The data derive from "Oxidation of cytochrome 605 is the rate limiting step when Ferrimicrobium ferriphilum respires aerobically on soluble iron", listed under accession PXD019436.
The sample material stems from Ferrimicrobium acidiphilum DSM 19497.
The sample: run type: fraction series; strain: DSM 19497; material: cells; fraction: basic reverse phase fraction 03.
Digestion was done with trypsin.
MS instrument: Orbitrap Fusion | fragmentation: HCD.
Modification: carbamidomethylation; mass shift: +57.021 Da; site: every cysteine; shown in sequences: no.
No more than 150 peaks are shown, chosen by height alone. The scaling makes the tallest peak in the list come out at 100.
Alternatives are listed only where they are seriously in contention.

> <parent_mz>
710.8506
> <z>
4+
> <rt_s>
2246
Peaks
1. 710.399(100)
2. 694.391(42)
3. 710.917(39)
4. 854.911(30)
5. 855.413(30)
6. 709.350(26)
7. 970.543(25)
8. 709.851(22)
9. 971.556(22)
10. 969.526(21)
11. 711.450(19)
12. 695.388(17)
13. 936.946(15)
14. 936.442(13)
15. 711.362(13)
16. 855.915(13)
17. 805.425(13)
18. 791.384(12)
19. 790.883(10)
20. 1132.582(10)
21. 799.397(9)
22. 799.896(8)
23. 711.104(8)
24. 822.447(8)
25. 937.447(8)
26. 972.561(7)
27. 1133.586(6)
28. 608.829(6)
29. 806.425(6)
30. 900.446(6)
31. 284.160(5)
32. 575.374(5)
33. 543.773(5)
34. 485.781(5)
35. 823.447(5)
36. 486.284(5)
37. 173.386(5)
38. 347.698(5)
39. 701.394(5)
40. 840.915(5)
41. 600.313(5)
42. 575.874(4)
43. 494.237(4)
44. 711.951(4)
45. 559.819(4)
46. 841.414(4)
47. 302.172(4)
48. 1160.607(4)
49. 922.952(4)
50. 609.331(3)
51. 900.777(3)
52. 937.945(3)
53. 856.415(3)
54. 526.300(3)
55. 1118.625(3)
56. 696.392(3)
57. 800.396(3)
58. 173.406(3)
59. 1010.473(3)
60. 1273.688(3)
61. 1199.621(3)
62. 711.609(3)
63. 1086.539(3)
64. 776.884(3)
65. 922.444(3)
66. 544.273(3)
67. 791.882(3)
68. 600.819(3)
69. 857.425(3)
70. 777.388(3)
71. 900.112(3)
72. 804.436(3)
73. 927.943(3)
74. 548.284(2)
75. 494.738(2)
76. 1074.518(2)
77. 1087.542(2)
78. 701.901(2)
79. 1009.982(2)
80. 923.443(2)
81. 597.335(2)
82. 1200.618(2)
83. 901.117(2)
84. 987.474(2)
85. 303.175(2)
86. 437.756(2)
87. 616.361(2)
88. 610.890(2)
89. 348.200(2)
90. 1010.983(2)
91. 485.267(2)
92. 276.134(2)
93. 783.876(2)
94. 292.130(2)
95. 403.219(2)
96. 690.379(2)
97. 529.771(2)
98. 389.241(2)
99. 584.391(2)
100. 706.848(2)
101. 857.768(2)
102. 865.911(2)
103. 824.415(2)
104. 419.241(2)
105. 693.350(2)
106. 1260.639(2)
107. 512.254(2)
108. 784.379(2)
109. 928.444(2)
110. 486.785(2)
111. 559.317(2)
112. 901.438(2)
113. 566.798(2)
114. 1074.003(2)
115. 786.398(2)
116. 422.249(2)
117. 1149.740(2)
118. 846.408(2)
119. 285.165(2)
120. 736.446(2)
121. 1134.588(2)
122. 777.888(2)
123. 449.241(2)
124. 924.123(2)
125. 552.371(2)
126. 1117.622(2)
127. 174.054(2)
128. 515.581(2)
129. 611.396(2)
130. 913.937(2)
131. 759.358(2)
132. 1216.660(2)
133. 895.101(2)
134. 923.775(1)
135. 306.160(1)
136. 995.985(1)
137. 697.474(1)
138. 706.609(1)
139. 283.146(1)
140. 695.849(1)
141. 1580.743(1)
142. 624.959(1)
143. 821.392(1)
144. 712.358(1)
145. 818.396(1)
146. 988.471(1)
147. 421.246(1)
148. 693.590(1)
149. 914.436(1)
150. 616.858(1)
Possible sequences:
1) AAEVNHHLDVLW[Dioxidation]YQYFQPAHLEK, 80%
Measured neutral mass: 2839.373 Da
Peak identities: 276.134 [internal FQ]; 292.130 [internal YQ]; 306.160 [internal PAH]; 347.698 [y6^2+]; 348.200 [y6^2+ isotope]; 389.241 [y3]; 403.219 [y7-NH3^2+]; 419.241 [internal PAHL]; 485.267 [y8^2+]; 494.237 [b9^2+]; 494.738 [b9^2+ isotope]; 526.300 [y4]; 543.773 [b10^2+]; 544.273 [b10^2+ isotope]; 548.284 [internal PAHLE]; 566.798 [y9^2+]; 597.335 [y5]; 600.313 [b11^2+]; 600.819 [b11^2+ isotope]; 694.391 [y6]; 695.388 [y6 isotope]; 696.392 [y6 2nd isotope]; 759.358 [b7]; 790.883 [b13^2+]; 791.384 [b13^2+ isotope]; 791.882 [b13^2+ 2nd isotope]; 804.436 [y7-H2O]; 805.425 [y7-NH3]; 806.425 [y7-NH3 isotope]; 821.392 [y12^2+]; 822.447 [y7]; 823.447 [y7 isotope]; 846.408 [b14-NH3^2+]; 854.911 [b14^2+]; 855.413 [b14^2+ isotope]; 855.915 [b14^2+ 2nd isotope]; 856.415 [b14^2+ 3rd isotope]; 900.112 [y21^3+]; 900.446 [y21^3+ isotope]; 900.777 [y21^3+ 2nd isotope]; 901.117 [y21^3+ 3rd isotope]; 936.442 [b15^2+]; 936.946 [b15^2+ isotope]; 937.447 [b15^2+ 2nd isotope]; 937.945 [b15^2+ 3rd isotope]; 969.526 [y8]; 987.474 [b9]; 988.471 [b9 isotope]; 1009.982 [b16^2+]; 1074.003 [b17^2+]; 1086.539 [b10]; 1087.542 [b10 isotope]; 1132.582 [y9]; 1133.586 [y9 isotope]; 1134.588 [y9 2nd isotope]; 1199.621 [b11]; 1200.618 [b11 isotope]; 1260.639 [y10]; 1580.743 [b13]